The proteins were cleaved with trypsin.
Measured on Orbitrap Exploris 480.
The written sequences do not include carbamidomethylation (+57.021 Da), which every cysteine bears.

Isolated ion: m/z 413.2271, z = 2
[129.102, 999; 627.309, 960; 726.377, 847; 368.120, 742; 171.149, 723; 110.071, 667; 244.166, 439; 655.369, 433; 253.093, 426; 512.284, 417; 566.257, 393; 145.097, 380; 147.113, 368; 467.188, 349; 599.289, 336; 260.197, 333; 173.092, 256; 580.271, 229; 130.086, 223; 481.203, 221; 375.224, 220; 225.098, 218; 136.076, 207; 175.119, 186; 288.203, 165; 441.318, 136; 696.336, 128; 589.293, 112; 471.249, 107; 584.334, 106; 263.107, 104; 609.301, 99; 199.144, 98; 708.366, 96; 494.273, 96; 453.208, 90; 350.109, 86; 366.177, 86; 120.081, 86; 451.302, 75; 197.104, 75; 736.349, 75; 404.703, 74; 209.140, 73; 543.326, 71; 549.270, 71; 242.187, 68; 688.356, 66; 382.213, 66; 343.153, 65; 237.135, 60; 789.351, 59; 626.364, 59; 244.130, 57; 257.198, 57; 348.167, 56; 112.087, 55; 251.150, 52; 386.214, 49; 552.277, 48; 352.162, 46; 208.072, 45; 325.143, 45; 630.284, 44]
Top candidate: VVDHDLK
ID confidence: very high
Elemental formula: C36H60N10O12 | Theoretical neutral mass: 824.4392 Da | Bonds covered: 6 of 6 | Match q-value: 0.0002 | Neutral mass: 824.440 Da | Cleavage: one end was not made by the enzyme | Order not shown by the fragments: none
Ions assigned: 110.071: H immonium | 129.102: y1-H2O | 130.086: y1-NH3 | 147.113: y1 | 171.149: a2 | 199.144: b2 | 225.098: int(DH-CO) | 242.187: y2-H2O | 253.093: int(DH) | 260.197: y2 | 352.162: int(VDH) | 366.177: int(HDL) | 368.120: int(DHD) | 375.224: y3 | 467.188: int(VDHD) | 481.203: int(DHDL) | 494.273: y4-H2O | 512.284: y4 | 566.257: b5 | 609.301: y5-H2O | 627.309: y5 | 708.366: y6-H2O | 726.377: y6